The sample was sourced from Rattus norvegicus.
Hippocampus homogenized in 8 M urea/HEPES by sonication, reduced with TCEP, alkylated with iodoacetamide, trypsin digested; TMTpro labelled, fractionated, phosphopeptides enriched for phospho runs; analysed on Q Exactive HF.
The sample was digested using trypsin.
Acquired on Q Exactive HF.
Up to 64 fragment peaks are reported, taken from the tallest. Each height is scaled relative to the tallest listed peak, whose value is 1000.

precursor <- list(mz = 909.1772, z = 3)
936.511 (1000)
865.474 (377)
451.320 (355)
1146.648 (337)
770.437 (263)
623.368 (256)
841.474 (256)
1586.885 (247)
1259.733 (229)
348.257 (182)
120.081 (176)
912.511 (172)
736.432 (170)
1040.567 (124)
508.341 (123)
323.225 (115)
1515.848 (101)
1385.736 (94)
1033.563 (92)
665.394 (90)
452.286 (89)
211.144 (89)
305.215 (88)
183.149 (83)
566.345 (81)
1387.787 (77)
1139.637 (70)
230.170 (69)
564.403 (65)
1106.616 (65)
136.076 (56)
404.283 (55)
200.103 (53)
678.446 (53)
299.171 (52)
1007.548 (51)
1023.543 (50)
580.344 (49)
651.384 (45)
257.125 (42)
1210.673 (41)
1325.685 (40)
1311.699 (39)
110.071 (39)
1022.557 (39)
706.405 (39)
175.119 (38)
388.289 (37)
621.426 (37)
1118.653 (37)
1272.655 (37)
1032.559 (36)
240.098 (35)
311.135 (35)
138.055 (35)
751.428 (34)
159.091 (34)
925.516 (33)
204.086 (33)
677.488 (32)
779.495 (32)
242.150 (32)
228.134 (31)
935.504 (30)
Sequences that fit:
  [TMTpro]-VGGFAEAPLLQQAVQAAFGDK[TMTpro] (prob. 99%)
Explained intensity: 78%
Cleavages seen: 18 of 20
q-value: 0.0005
Precursor neutral mass: 2724.510 Da
Order not shown by the fragments: G2-F4
Peaks accounted for:
451.320	y1
566.345	y2
623.368	y3
770.437	y4
841.474	y5
912.511	y6
1040.567	y7
1139.637	y8
1210.673	y9
404.283	b1
665.394	b4
736.432	b5
865.474	b6
936.511	b7
1033.563	b8
1146.648	b9
1259.733	b10
1387.787	b11
1515.848	b12
1586.885	b13
1022.557	y7-H2O
1023.543	y7-NH3
1118.653	a9
183.149	int PL-CO
200.103	int QA
211.144	int PL
228.134	int VQ
242.150	int LQ
257.125	int QQ
299.171	int QAV
452.286	int PLLQ
580.344	int PLLQQ
651.384	int PLLQQA
120.081	immonium F
305.215	cleaved tag